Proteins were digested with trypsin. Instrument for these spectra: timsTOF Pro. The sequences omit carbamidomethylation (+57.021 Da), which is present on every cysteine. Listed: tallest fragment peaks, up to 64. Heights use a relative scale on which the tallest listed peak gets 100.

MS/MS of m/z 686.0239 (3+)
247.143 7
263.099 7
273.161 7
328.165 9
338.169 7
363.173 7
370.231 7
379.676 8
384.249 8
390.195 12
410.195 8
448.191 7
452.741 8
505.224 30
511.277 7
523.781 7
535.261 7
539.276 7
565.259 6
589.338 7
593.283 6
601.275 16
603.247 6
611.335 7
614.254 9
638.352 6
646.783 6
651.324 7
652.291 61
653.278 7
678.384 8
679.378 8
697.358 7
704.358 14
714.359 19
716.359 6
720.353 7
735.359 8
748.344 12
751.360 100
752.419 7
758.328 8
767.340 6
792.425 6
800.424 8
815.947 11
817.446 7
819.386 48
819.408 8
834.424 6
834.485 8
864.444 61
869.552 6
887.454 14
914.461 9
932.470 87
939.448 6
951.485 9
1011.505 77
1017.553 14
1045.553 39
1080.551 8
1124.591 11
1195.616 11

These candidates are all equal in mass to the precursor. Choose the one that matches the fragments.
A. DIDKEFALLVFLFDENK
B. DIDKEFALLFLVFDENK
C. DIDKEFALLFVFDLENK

Pick B, DIDKEFALLFLVFDENK.

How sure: very strong, 99%
Marked peaks: y6 = 751.360, b8 = 932.470, y8 = 1011.505, y7 = 864.444, y5 = 652.291, b7 = 819.386, b9 = 1045.553, y4 = 505.224, b5 = 601.275, a9 = 1017.553, y3 = 390.195, b6 = 748.344, y9 = 1124.591, b8-18 = 914.461, b7^2 = 410.195, int. VF = 247.143, int. FD = 263.099, a6 = 720.353